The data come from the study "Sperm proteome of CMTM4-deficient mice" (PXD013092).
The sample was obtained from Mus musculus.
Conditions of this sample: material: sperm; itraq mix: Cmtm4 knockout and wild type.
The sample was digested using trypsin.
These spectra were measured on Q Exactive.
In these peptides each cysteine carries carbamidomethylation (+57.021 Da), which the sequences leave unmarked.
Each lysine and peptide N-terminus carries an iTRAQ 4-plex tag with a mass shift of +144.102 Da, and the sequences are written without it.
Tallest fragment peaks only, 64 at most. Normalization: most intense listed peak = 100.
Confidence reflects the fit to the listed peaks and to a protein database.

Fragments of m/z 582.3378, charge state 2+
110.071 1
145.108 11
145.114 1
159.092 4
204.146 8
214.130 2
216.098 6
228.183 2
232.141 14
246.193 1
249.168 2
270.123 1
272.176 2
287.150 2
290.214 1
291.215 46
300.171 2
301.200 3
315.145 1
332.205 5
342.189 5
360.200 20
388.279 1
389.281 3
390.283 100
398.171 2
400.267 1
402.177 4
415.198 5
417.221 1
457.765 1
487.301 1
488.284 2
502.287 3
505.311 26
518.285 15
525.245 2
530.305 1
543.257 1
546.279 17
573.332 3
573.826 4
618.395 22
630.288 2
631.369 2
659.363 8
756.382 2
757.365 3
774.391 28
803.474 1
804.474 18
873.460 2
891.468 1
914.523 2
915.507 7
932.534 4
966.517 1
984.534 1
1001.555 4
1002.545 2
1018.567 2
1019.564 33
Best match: SQWLDVK (firm, 99%)
Modified residues: only the fixed ones
Formula: C48[13C]6H86N12[15N]2O14
Precursor error: +1.8 ppm
Bonds covered: 6 of 6
Protein match: Glutathione S-transferase Mu 5 (Gstm5, P48774)
Protein positions: 47-53
Residues whose order the peaks leave open: none
Fragment ions:
  291.215 y1
  390.283 y2
  505.311 y3
  618.395 y4
  804.474 y5
  932.534 y6
  232.141 b1
  360.200 b2
  546.279 b3
  659.363 b4
  774.391 b5
  873.460 b6
  487.301 y3-H2O
  488.284 y3-NH3
  914.523 y6-H2O
  915.507 y6-NH3
  457.765 y6-H2O++
  342.189 b2-H2O
  756.382 b5-H2O
  757.365 b5-NH3
  204.146 a1
  332.205 a2
  518.285 a3
  631.369 a4
  573.332 precursor-H2O++
  573.826 precursor-NH3++
  272.176 internal WL-CO
  287.150 internal QW-CO
  300.171 internal WL
  315.145 internal QW
  415.198 internal WLD
  543.257 internal QWLD
  159.092 Imm-W
  145.108 whole tag